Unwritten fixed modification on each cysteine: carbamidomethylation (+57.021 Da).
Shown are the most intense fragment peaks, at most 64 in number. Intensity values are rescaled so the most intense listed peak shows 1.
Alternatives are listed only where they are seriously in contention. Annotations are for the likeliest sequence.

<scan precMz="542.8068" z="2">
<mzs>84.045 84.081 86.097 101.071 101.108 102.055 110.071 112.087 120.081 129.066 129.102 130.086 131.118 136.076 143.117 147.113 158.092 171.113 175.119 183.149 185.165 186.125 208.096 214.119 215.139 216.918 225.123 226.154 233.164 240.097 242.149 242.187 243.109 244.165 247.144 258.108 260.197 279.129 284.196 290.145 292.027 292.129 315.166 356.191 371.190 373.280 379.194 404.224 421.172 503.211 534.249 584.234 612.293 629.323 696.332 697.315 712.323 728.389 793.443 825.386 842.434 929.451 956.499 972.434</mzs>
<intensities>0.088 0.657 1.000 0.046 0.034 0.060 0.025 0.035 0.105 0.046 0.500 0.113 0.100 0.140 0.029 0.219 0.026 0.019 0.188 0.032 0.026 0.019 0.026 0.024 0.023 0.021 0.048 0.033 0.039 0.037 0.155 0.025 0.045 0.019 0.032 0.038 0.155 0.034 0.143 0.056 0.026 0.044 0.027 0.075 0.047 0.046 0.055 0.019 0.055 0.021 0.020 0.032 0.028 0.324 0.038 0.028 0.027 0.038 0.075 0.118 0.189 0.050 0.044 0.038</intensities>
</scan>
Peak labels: y1 (147.11); y2 (260.20); y3 (373.28); y6 (793.44); y7 (956.50); b5 (712.32); y1-H2O (129.10); y1-NH3 (130.09); y2-H2O (242.19); a1 (101.11); internal QEL (371.19); internal YQE (421.17); internal YYQE (584.23); immonium E-H2O (84.05); immonium K-NH3 (84.08); immonium L/I (86.10); immonium Q (101.07); immonium E (102.06); immonium Y (136.08)
Candidates, best first:
#1 KYYQELLK: 99%
Monoisotopic mass: 1083.5964 Da
Precursor mass error: +2.4 ppm
Bonds covered: 5 of 7
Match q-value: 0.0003

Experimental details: Origin (species): Rattus norvegicus. Protein cleavage by trypsin. Measurements were performed with Q Exactive as the instrument. Multiply charged fragments may be listed at their singly charged m/z, since the data were charge-deconvoluted.